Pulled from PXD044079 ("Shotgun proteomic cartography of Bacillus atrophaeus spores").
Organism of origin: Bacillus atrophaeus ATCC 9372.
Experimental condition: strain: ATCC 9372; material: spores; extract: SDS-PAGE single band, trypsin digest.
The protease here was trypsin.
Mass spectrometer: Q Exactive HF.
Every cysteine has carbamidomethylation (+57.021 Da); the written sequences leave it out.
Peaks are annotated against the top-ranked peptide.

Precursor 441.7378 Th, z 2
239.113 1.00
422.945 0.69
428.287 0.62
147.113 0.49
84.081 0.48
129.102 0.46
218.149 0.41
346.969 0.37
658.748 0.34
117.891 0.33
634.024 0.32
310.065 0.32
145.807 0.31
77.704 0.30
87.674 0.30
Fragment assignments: y1 = 147.113, y2 = 218.149, y4 = 428.287, b2 = 239.113, y1-H2O = 129.102, immonium K-NH3 = 84.081
First choice: THTDPIAK
Estimated confidence: firm
Not ruled out: none found
PTMs: none; Monoisotopic mass: 881.4607 Da; Precursor error: +0.4 ppm; Intensity explained: 51%; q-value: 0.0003; Order taken from the database: T1-H2, T3-D4, P5-I6